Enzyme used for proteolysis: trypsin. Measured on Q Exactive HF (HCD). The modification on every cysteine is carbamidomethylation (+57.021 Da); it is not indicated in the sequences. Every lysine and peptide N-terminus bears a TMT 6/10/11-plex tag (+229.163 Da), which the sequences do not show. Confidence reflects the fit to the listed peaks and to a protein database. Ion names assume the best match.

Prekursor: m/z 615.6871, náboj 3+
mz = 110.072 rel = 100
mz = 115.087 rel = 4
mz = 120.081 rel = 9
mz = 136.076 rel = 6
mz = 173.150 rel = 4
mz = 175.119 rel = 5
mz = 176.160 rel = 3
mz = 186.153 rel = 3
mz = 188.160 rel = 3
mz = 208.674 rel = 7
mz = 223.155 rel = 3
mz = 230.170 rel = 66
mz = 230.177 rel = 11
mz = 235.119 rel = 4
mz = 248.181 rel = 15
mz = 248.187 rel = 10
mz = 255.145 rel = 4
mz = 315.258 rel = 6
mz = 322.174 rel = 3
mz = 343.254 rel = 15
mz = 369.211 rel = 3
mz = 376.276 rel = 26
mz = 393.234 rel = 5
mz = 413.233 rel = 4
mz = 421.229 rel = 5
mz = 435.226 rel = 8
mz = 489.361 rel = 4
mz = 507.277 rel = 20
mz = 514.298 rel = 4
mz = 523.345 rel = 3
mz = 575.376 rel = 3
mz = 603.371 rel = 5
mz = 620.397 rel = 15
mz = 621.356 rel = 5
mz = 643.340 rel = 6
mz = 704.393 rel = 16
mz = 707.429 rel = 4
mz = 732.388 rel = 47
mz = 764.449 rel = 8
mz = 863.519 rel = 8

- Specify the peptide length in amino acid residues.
  Length: 13 residues.

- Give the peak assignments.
  110.072,Imm-H
120.081,Imm-F
136.076,Imm-Y
230.170,tag ion
376.276,y1
393.234,b1
435.226,b6^2
507.277,b3
523.345,y2
603.371,y3-17
620.397,y3
704.393,a5
707.429,y4
732.388,b5
764.449,y5
863.519,y6

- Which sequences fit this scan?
  YGGPQHIVGSPFK, 0.99

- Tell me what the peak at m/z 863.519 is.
  You are looking at y6 at m/z 863.519, which corresponds to the last 6 residues (VGSPFK), charge 1+.

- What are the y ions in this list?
  y1, y2, y3, y4, y5 and y6.

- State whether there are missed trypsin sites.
  There are none.